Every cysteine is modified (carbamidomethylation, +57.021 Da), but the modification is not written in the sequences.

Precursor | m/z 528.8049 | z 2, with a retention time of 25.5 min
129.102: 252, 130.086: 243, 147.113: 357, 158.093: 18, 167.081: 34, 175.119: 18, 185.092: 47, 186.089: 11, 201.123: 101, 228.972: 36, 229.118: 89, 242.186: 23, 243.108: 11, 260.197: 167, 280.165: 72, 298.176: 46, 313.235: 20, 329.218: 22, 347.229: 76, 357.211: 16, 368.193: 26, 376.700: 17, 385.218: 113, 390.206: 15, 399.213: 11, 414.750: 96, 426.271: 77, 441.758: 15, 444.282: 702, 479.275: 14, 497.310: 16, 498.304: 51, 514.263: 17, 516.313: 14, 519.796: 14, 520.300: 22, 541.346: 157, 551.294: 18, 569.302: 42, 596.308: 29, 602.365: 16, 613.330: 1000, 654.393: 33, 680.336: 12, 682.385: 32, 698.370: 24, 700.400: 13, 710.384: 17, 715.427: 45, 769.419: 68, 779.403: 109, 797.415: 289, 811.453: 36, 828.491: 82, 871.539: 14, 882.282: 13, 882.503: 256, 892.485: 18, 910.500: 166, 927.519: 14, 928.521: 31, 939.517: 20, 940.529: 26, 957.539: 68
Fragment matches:
y1 +K 147.113
y2 +L 260.197
y3 +S 347.229
y4 +P 444.282
y7 +IRD 828.491
y7^2 414.750
y8 +E 957.539
y8^2 479.275
b2 +VE 229.118
b4 +IR 498.304
b5 +D 613.330
b6 +P 710.384
b7 +S 797.415
b7^2 399.213
b8 +L 910.500
y1-H2O 129.102
y1-NH3 130.086
y2-H2O 242.186
y3-H2O 329.218
y4-H2O 426.271
b5-NH3 596.308
b7-H2O 779.403
b7-H2O^2 390.206
b8-H2O 892.485
a2 201.123
a6 682.385
a7 769.419
a8 882.503
parent-H2O^2 519.796
int(PS-H2O) 167.081
int(PS) 185.092
int(PSL-H2O) 280.165
int(PSL) 298.176
int(IRD) 385.218
int(EIRD) 514.263
Sequences that fit:
1. VEIRDPSLK (0.98)
Mods: none
Monoisotopic mass: 1055.5975 Da
Error: -2.1 ppm
Matched intensity: 86%
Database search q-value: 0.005
Measured neutral mass: 1055.595 Da
Order not shown by the fragments: I3-R4

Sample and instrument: Recorded for this sample: organism: Metallosphaera javensis; material: whole cells; treatment: none (host monoculture). Digested with trypsin. Instrument: Orbitrap Exploris 480 (fragmentation by HCD).